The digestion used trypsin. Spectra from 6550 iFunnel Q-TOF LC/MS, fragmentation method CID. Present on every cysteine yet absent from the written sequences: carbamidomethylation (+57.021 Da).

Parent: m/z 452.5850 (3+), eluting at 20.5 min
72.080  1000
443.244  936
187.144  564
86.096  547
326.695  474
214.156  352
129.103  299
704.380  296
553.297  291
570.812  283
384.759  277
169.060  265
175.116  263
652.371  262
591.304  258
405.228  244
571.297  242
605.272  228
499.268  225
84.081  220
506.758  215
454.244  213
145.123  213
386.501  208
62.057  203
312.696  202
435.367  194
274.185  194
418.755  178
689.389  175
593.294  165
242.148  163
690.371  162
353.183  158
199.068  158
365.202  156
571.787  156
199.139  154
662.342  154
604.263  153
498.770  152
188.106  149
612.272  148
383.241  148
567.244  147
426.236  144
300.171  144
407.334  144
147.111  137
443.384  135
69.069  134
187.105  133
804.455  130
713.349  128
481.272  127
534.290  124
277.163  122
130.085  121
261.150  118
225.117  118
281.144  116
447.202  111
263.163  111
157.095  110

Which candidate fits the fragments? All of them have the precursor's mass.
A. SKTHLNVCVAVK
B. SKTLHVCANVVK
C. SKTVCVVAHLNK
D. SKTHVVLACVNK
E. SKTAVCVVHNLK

D. Matched b and y fragment ions: 3 for A, 3 for B, 2 for C, 10 for D and 2 for E.

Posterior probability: 0.99
Peak assignments: 147.111 = y1 | 591.304 = y5 | 704.380 = y6 | 570.812 = y10^2+ | 454.244 = b4 | 277.163 = b5^2+ | 652.371 = b6 | 326.695 = b6^2+ | 383.241 = b7^2+ | 418.755 = b8^2+ | 498.770 = b9^2+ | 129.103 = y1-H2O | 130.085 = y1-NH3 | 443.244 = y8-NH3^2+ | 72.080 = imm. V | 84.081 = imm. K-NH3 | 86.096 = imm. L/I